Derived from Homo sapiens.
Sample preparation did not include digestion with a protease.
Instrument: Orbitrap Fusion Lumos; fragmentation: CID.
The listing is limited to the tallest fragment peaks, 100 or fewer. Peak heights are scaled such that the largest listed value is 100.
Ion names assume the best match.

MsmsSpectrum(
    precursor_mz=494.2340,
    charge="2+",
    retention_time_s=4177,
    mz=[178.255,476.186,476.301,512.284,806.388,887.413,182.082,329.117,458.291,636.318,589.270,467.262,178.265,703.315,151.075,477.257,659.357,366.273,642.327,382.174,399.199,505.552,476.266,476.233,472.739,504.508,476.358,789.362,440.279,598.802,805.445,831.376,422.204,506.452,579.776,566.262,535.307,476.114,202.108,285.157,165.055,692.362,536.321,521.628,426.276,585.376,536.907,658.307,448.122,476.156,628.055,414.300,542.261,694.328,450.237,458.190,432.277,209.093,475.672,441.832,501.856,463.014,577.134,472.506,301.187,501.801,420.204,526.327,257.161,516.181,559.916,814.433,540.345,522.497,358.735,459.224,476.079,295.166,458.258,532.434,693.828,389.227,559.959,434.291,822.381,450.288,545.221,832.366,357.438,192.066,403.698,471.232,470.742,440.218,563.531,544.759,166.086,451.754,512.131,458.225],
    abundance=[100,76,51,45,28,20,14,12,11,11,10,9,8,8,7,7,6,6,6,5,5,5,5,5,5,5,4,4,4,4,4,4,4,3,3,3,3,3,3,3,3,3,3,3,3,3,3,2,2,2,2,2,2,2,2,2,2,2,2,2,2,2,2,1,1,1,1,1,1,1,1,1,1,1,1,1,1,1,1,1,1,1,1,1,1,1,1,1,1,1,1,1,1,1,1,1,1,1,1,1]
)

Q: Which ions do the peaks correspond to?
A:
- 182.08: y(1)
- 329.12: y(2)
- 476.19: y(3)
- 589.27: y(4)
- 703.32: y(5)
- 831.38: y(7)
- 285.16: b(4)
- 399.20: b(5)
- 512.28: b(6)
- 659.36: b(7)
- 806.39: b(8)
- 382.17: b(5)-NH3
- 642.33: b(7)-NH3
- 789.36: b(8)-NH3
- 257.16: a(4)

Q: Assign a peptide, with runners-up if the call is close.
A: GVGANIFM[Oxidation]Y
Confidence: 0.99

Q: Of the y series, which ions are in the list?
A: y1, y2, y3, y4, y5 and y7.

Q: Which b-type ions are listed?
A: b4, b5, b6, b7 and b8.